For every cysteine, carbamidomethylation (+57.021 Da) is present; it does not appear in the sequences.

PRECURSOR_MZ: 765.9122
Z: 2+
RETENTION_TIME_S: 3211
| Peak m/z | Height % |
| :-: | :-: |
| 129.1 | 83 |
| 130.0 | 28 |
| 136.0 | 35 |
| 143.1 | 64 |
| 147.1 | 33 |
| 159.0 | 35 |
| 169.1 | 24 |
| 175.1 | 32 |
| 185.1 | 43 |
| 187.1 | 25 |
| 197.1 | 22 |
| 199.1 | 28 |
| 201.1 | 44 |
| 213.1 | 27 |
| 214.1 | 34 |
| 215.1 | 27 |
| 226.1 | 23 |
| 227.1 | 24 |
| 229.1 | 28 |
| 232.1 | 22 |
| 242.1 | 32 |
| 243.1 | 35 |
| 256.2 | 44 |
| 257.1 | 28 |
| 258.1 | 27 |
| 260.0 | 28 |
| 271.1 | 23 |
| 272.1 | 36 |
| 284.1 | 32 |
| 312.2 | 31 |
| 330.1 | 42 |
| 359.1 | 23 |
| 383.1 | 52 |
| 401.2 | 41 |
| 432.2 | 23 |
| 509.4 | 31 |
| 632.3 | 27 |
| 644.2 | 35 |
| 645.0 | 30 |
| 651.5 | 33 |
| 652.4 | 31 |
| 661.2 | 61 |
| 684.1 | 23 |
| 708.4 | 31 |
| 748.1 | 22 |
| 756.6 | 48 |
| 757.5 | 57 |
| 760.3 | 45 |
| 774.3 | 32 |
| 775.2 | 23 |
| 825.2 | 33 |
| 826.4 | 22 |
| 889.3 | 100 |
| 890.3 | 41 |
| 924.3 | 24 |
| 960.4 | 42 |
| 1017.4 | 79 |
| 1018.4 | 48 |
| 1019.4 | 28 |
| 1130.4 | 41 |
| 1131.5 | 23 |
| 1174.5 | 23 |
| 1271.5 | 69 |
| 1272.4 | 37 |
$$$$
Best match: DLTALKEQAEGVTR [0.99]
Formula: C64H111N19O24
Calculated monoisotopic mass: 1529.8049 Da
Precursor mass error: +3.2 ppm
Cleavages seen: 10 of 13
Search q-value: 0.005
From protein: Endoplasmic reticulum transmembrane protein (A0A913XFW5)
Position in protein: 206-219
Protein's organism: Exaiptasia diaphana
Order taken from the database: A9-E10, G11-T13
Fragment assignments: {"y8": 889.3, "y9": 1017.4, "b4-H2O": 383.1, "parent-H2O 2+": 756.6, "y9 M+1": 1018.4, "y7": 760.3, "a2": 201.1, "b3": 330.1, "y8 M+1": 890.3, "y10": 1130.4, "b4": 401.2, "y1": 175.1, "y13 2+": 708.4, "y9 2+": 509.4, "b2": 229.1, "y6": 632.3, "y4": 432.2, "y10 M+1": 1131.5}

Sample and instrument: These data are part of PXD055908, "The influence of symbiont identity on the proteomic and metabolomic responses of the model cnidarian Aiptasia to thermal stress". The material is from Exaiptasia diaphana. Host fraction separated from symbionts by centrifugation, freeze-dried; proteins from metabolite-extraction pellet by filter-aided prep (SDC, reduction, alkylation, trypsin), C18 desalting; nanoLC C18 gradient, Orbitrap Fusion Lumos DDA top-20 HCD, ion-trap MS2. Experimental condition: material: host tissue fraction (symbionts removed). The peptides come from proteins digested with trypsin. The mass spectrometer used was Orbitrap Fusion Lumos, with HCD as the fragmentation method. Fragment masses are of low resolution, good to about 0.5 m/z.